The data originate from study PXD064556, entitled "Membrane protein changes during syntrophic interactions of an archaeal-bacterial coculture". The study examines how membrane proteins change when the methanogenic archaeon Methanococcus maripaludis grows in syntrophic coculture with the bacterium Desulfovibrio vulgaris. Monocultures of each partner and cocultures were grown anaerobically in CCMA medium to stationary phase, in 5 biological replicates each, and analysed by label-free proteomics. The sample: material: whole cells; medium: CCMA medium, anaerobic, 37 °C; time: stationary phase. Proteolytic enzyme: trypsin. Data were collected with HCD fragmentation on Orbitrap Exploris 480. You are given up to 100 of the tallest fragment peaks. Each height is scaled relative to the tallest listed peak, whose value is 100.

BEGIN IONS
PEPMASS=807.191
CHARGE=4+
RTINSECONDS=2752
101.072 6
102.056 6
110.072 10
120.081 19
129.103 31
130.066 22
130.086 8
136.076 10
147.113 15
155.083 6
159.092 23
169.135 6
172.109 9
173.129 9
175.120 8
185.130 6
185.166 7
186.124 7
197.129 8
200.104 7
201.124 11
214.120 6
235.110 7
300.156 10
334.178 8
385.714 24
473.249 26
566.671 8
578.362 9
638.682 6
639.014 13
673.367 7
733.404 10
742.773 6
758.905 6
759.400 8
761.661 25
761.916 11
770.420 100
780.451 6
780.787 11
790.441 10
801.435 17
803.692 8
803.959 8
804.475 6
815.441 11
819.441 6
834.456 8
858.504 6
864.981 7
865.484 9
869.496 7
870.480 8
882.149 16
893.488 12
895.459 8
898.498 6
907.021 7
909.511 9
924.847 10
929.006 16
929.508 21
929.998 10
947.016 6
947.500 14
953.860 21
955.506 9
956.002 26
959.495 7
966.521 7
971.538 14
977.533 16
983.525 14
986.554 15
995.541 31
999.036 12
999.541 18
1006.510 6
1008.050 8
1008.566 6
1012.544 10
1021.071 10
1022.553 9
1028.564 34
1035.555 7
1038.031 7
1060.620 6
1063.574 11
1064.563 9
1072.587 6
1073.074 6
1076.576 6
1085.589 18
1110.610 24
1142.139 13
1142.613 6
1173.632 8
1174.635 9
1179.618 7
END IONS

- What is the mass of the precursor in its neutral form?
  By the relation M = (m/z − 1.00728) × 4, M is 3224.735 Da.

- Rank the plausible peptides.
  SFVLKEPDRMVVDLVGAWTVNVPTVPSNR (prob. 99%)

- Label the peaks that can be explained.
  y1 +R 175.12, y4 +PSN 473.25, y6 +TV 673.37, y7 +P 770.42, y7 2+ 385.71, y8 +V 869.50, y9 +N 983.53, b2 +SF 235.11, b3 +V 334.18, b9 1072.59, b13 2+ 758.91, b14 2+ +L 815.44, b15 2+ +V 864.98, b16 2+ +G 893.49, b17 2+ +A 929.01, b22 3+ 819.44, b19-H2O 2+ 1063.57, imm E 102.06, imm F 120.08, imm W 159.09, b13 2+ 13C 759.40, b15 2+ 13C 865.48, b17 2+ 13C 929.51

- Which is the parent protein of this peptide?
  Conserved domain protein (DVU_2326, Q729M4, Nitratidesulfovibrio vulgaris), residues 231 to 259.